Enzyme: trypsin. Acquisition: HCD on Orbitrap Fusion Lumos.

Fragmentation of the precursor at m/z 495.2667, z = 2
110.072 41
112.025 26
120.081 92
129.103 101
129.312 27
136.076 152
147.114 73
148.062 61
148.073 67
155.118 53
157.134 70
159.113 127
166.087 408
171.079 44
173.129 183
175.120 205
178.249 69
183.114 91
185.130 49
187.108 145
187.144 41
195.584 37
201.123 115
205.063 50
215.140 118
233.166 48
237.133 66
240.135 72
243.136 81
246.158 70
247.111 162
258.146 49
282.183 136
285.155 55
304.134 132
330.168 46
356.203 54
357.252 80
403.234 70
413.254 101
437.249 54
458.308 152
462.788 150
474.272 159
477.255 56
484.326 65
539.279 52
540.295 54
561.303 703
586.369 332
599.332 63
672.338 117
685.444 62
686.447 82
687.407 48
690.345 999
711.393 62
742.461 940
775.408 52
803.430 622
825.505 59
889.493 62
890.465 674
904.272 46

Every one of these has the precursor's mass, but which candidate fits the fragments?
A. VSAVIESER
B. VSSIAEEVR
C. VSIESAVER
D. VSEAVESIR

The answer is VSIESAVER, option C. Matches (b and y ions) = 6 for A, 5 for B, 8 for C and 4 for D.

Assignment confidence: 0.99
Peak annotations: a(2) (159.113); int. SI-CO (173.129); y(1) (175.120); int. SI-H2O (183.114); b(2) (187.108); int. SI (201.123); int. IE-CO (215.140); int. SAV-H2O (240.135); int. IE (243.136); int. SAV (258.146); b(3)-H2O (282.183); int. SIE (330.168); y(3) (403.234); y(4) (474.272); y(5) (561.303); y(6)-H2O (672.338); y(6) (690.345); y(7) (803.430); y(8) (890.465)
Likely interfering peptide: VM(+15.99)GVQLVAR/2 at m/z 494.78, with y(2) (246.158); b(2) (247.111); b(3) (304.134); y(4) (458.308); y(5) (586.369); y(6) (685.444); y(7) (742.461); y(8) (889.493)